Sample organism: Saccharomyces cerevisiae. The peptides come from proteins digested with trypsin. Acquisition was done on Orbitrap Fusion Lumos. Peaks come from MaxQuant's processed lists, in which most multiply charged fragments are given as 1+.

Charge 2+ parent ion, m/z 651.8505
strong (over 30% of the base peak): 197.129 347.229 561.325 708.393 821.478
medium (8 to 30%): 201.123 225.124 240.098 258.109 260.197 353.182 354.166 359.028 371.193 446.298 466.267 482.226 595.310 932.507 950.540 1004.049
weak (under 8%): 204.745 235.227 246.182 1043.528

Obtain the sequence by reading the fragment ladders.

From precursor m/z 651.8505 and charge 2+, the neutral mass comes to 1301.686 Da.

Beginning at water plus a proton (19.018), read the y ions from the C-terminus:
y2 260.197: +241.179 = a gap that fits K + L/I (order open)
y3 347.229: +87.032 = S
y4 446.298: +99.069 = V
y5 561.325: +115.027 = D
y6 708.393: +147.068 = F
y7 821.478: +113.085 = L/I
What is left from the last y ion to MH+: 481.22 = an unresolved gap

b-ion ladder, read starting at the N-terminus, from a single proton (1.007):
b 225.124: +224.117 = an unresolved gap
b 354.166: +129.042 = E
b 482.226: +128.060 = Q
b 595.310: +113.084 = L/I

That gives <gap 224.117>EQLFDVS<gap 241.179>; these steps do not settle the rest. L = Leu or Ile.

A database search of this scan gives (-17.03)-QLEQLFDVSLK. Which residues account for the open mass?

(-17.03)-QL accounts for the 224.117 gap (calc. 224.116).
LK accounts for the 241.179 gap (calc. 241.179).
The peptide's calculated mass is 1301.687 Da.

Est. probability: 0.99
Marked peaks: a2 at 197.129 | int. SL at 201.123 | b2 at 225.124 | int. EQ-H2O at 240.098 | int. EQ at 258.109 | y2 at 260.197 | y3 at 347.229 | int. LEQ-H2O at 353.182 | b3 at 354.166 | int. LEQ at 371.193 | y4 at 446.298 | y8-H2O 2+ at 466.267 | b4 at 482.226 | y5 at 561.325 | b5 at 595.310 | y6 at 708.393 | y7 at 821.478 | y8-NH3 at 932.507